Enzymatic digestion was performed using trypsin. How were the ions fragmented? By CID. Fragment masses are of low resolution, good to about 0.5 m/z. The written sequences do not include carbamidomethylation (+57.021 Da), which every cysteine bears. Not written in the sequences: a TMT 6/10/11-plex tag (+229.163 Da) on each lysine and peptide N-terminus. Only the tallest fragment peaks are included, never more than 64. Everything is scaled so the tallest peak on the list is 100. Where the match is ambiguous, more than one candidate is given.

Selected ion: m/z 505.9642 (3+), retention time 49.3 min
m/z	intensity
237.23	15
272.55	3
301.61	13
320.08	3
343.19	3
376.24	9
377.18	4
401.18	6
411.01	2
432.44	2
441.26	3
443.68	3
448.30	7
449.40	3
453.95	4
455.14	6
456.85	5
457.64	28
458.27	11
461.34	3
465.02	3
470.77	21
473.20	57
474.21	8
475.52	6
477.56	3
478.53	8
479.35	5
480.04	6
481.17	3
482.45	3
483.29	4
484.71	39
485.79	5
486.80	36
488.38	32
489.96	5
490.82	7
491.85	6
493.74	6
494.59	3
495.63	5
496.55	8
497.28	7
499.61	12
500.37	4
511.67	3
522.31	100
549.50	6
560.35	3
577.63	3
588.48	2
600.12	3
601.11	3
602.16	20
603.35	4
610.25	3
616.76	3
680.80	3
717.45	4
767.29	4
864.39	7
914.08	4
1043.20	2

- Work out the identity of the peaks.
  522.31 b9++
473.20 y2+
486.80 b8++
457.64 y7++
602.16 b4+
237.23 y2++
301.61 b4++ or y4++
376.24 y1+
474.21 y2+ iso1
401.18 y6++
603.35 b4+ iso1
343.19 b1+

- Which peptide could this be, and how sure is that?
  LSGDLEAGAPK
Probability correct: 99%
Runners-up: none in contention

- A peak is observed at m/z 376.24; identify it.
  m/z 376.24 is assigned as y1+, that is, the last residue (K), charge 1+.

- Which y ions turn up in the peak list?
  y1, y2, y6 and y7.

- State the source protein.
  Treacle protein (Tcof1, O08784), residues 1190 to 1200.

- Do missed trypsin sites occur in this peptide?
  Missed cleavages: none.